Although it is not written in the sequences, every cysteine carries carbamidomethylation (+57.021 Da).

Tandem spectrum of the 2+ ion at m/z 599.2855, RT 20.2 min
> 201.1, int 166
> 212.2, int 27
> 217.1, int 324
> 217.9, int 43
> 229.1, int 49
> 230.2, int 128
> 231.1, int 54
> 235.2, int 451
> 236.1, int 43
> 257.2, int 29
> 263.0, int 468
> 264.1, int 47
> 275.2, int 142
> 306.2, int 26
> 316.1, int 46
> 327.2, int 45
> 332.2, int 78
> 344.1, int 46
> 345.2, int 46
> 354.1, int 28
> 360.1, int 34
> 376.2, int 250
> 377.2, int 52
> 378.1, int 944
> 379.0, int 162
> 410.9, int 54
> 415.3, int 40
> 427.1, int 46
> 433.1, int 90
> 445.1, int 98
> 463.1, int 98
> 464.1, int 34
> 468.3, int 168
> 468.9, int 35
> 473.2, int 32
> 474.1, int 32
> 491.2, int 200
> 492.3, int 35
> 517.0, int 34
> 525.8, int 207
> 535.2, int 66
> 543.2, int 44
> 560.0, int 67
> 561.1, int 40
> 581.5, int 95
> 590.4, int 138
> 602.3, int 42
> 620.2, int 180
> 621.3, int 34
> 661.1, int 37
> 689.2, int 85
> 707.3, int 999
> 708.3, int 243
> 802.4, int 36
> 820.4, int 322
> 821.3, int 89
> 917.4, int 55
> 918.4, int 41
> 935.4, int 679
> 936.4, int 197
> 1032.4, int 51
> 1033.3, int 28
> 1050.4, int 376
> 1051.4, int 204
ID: FDDLSEDTKK (99%)
Molecular formula: C51H80N12O21
Calculated monoisotopic mass: 1196.5561 Da
Matched intensity: 77%
Bonds covered: 8 of 9
Protein: Carboxypeptidase 1 (ypwA, P50848)
Protein's organism: Bacillus subtilis
Ions assigned:
235.2  a2
257.2  y2-H2O
263.0  b2
275.2  y2
354.1  y6^2
360.1  b3-H2O
376.2  y3
377.2  y3+i
378.1  b3
379.0  b3+i
463.1  a4
468.3  y8^2
491.2  y4 or b4
525.8  y9^2
590.4  precursor-H2O^2
602.3  y5-H2O
620.2  y5
621.3  y5+i
689.2  b6-H2O
707.3  y6
708.3  y6+i
802.4  y7-H2O
820.4  y7
821.3  y7+i
917.4  y8-H2O
935.4  y8
936.4  y8+i
1032.4  y9-H2O
1050.4  y9
1051.4  b9

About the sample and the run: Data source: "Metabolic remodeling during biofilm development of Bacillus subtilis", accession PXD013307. Sampled organism(s): Bacillus subtilis subsp. subtilis NCIB 3610 = ATCC 6051 = DSM 10. For digestion, trypsin was used. Fragment ions were generated by HCD. Low-resolution MS/MS; allow 0.5 m/z on fragment masses.